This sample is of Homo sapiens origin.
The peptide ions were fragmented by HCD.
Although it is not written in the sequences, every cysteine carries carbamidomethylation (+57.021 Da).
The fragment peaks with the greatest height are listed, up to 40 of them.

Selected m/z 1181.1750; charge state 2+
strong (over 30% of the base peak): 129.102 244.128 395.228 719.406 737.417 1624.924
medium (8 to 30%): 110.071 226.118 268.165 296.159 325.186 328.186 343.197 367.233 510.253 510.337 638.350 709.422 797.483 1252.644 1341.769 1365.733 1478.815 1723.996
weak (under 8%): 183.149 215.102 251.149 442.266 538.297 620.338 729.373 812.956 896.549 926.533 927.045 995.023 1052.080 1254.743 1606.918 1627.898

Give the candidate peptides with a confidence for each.
[Gln->pyro-Glu]-QAIVDKVPSVSSSALVSSLHLLK
Confidence: confident

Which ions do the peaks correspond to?
y4+: 510.337
y7+: 797.483
y8+: 896.549
y12+: 1254.743
y13+: 1341.769
y16+: 1624.924
y16++: 812.956
y17+: 1723.996
y18++: 926.533
b3+: 296.159
b4+: 395.228
b5+: 510.253
b6+: 638.350
b7+: 737.417
b20++: 995.023
y1-H2O+: 129.102
y16-H2O+: 1606.918
b6-H2O+: 620.338
b7-H2O+: 719.406
a3+: 268.165
a4+: 367.233
a7+: 709.422
internal VD: 215.102
internal DK: 244.128
internal LH: 251.149
internal IVD: 328.186
internal VDK: 343.197
internal VDKV: 442.266
imm(H): 110.071

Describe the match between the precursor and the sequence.
From the calculated m/z, 1181.1730, an error of +1.7 ppm follows.